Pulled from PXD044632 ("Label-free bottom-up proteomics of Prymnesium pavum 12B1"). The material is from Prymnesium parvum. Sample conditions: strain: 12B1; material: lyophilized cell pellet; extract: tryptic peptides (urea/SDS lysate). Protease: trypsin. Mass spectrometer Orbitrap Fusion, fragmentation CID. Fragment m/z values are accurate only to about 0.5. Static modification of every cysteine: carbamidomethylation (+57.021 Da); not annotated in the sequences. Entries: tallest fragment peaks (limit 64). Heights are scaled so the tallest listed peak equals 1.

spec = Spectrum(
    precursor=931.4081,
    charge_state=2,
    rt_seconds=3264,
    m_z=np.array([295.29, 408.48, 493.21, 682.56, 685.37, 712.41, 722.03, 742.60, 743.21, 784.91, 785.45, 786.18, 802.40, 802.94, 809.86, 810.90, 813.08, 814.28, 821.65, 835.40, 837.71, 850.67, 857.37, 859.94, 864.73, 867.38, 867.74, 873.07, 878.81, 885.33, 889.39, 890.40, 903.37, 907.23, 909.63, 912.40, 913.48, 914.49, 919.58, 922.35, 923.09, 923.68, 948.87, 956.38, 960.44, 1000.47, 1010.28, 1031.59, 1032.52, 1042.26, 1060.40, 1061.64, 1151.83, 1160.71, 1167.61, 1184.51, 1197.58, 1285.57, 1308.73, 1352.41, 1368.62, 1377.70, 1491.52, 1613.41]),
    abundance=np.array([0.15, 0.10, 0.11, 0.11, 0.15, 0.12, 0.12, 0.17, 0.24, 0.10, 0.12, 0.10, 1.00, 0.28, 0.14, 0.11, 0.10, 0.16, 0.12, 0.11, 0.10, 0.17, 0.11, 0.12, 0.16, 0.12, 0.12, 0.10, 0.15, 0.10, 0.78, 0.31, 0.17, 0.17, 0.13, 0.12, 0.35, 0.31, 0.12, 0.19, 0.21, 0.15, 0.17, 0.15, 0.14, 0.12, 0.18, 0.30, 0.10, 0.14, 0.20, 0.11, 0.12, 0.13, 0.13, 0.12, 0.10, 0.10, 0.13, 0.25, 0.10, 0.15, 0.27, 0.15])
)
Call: LQENCGEAASPACDALR (prob. 0.99)
Formula: C73H120N24O29S2
Share of listed intensity explained: 34%
Backbone bonds with an ion: 6 of 16
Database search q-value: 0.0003
Protein: Uncharacterized protein (AB1Y20_006017, A0AB34J128)
Residues: 30-46
Species: Prymnesium parvum
Ions assigned: 802.40 (y7+) | 814.28 (b7-NH3+) | 885.33 (b8-NH3+) | 889.39 (y8+) | 890.40 (y8+ iso1) | 922.35 (p-H2O++) | 956.38 (b9-NH3+) | 960.44 (y9+) | 1031.59 (y10+) | 1032.52 (y10+ iso1) | 1060.40 (b10+) | 1377.70 (y13+) | 1491.52 (y14+)